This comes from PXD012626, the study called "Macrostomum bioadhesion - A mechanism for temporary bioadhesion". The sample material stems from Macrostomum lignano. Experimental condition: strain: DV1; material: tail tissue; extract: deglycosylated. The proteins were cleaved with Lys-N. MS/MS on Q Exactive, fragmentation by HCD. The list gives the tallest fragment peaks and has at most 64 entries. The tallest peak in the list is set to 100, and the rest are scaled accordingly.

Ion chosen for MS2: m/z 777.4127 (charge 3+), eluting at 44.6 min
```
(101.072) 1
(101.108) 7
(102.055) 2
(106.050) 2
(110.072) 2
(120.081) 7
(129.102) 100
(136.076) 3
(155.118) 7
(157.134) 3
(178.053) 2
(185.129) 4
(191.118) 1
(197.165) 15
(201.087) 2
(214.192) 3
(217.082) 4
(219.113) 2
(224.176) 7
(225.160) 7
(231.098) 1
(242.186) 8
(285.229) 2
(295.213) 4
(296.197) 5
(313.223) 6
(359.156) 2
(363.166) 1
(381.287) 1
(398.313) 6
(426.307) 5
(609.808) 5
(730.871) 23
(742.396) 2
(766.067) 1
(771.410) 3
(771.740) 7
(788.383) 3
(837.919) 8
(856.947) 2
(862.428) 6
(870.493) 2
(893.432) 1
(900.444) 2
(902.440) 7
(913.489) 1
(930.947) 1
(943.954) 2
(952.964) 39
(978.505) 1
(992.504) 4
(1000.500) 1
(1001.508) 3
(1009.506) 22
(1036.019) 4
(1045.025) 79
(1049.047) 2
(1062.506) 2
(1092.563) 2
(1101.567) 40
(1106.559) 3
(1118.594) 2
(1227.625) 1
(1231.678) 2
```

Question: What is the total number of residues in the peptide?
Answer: It contains 21 residues.

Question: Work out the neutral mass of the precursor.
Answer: Mass (neutral) 2329.216 Da, computed as (m/z − 1.00728) × 3.

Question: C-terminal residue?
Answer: Serine (S)

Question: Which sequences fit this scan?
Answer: KLAITEVDLERAESRLEAAES
Match confidence: firm, 99%

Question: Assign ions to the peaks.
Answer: 101.11: a1, 102.06: E immonium, 106.05: y1, 157.13: internal LA-CO, 185.13: internal LA, 201.09: internal AE, 214.19: a2, 217.08: y2-H2O, 224.18: b2-H2O, 225.16: b2-NH3, 231.10: internal TE, 242.19: b2, 285.23: a3, 295.21: b3-H2O, 296.20: b3-NH3, 313.22: b3, 359.16: y4-H2O, 398.31: a4, 426.31: b4, 609.81: y11 2+, 730.87: y13 2+, 771.41: precursor-H2O 3+, 771.74: precursor-NH3 3+, 788.38: y14 2+, 837.92: y15 2+, 862.43: y8, 870.49: b8, 893.43: y16-H2O 2+, 902.44: y16 2+, 943.95: y17-H2O 2+, 952.96: y17 2+, 1000.50: y18-H2O 2+, 1009.51: y18 2+, 1036.02: y19-H2O 2+, 1045.03: y19 2+, 1062.51: y10, 1092.56: y20-H2O 2+, 1101.57: y20 2+

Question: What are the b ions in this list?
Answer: b2, b3, b4 and b8.

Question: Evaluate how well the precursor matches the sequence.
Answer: m/z (calc) = 777.4114; error = +1.6 ppm.

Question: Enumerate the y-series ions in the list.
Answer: y1, y8, y10, y11, y13, y14, y15, y16, y17, y18, y19 and y20.